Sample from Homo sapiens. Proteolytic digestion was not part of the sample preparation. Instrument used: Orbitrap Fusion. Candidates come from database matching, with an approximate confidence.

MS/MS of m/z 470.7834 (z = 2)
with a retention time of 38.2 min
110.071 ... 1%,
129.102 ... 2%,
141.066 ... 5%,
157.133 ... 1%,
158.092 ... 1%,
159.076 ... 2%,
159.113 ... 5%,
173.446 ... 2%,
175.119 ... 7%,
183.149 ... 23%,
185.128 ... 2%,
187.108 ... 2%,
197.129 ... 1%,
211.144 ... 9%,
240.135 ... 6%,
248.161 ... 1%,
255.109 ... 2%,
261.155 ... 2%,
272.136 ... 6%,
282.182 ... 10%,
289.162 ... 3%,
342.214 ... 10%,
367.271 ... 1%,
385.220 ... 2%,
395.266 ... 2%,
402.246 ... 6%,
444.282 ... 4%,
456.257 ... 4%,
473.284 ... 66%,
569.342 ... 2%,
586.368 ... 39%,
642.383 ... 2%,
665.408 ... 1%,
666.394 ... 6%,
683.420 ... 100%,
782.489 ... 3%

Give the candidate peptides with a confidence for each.
GTVPIAINR - near certain, 99%

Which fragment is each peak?
- y1, 175.12
- y2, 289.16
- y3, 402.25
- y4, 473.28
- y5, 586.37
- y6, 683.42
- y6^2+, 342.21
- y7, 782.49
- b2, 159.08
- y1-NH3, 158.09
- y2-NH3, 272.14
- y3-NH3, 385.22
- y4-NH3, 456.26
- y5-NH3, 569.34
- y6-NH3, 666.39
- b2-H2O, 141.07
- b3-H2O, 240.14
- internal-IA-CO, 157.13
- internal-PI-CO, 183.15
- internal-IA, 185.13
- internal-VP, 197.13
- internal-PI, 211.14
- internal-PIA, 282.18
- internal-PIAI, 395.27

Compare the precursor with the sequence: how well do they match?
The calculated m/z comes out at 470.7824, for an error of +2.2 ppm.

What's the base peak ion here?
That peak, m/z 683.420, is y6: the last 6 residues (PIAINR), charge 1+.

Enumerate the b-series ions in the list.
b2.

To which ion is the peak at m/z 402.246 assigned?
Ion y3 is the peak at m/z 402.246: the last 3 residues (INR), charge 1+.